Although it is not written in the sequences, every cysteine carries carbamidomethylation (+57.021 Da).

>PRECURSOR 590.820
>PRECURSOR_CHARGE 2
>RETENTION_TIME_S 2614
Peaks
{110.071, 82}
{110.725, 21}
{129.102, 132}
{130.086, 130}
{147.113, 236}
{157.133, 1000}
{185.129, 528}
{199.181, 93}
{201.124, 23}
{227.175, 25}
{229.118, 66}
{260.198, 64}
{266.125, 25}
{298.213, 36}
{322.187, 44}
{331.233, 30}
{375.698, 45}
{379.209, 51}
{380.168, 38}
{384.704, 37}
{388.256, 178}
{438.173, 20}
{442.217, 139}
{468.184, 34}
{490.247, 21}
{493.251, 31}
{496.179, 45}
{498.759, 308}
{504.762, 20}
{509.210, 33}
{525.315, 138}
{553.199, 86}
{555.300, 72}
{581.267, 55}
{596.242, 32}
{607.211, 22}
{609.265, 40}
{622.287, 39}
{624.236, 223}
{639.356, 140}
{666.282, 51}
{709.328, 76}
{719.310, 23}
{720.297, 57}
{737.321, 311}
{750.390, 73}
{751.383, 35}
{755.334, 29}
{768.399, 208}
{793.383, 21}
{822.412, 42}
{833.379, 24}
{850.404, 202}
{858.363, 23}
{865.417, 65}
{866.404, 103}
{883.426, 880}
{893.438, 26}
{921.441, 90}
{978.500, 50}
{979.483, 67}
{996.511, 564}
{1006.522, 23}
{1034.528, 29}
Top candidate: ALIDENHGAIK
Confidence in the match: 0.99
Mods: none; Molecular formula: C51H85N15O17; Calculated monoisotopic mass: 1179.6248 Da; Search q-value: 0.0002; Observed mass: 1179.625 Da; Specificity: one end was not made by the enzyme; Residues whose order the peaks leave open: none
Annotation:
- Imm-H, 110.07
- y1-H2O, 129.10
- y1-NH3, 130.09
- y1, 147.11
- a2, 157.13
- b2, 185.13
- internal LI-CO, 199.18
- internal ID-CO, 201.12
- internal LI, 227.18
- internal ID, 229.12
- y2, 260.20
- internal HGA, 266.13
- b3, 298.21
- y3, 331.23
- y7-H2O++, 375.70
- internal HGAI, 379.21
- internal NHGA, 380.17
- y7++, 384.70
- y4, 388.26
- internal ENHG, 438.17
- y8++, 442.22
- y9-NH3++, 490.25
- internal DENH, 496.18
- y9++, 498.76
- y5, 525.32
- y10++, 555.30
- y6, 639.36
- y7-H2O, 750.39
- y7, 768.40
- b7, 793.38
- a8, 822.41
- b8-NH3, 833.38
- b8, 850.40
- y8-H2O, 865.42
- y8-NH3, 866.40
- y8, 883.43
- b9, 921.44
- y9-H2O, 978.50
- y9-NH3, 979.48
- y9, 996.51
- b10, 1034.53

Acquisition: Digestion protease: trypsin. The instrument in this experiment was Orbitrap Exploris 480; ions were fragmented by HCD.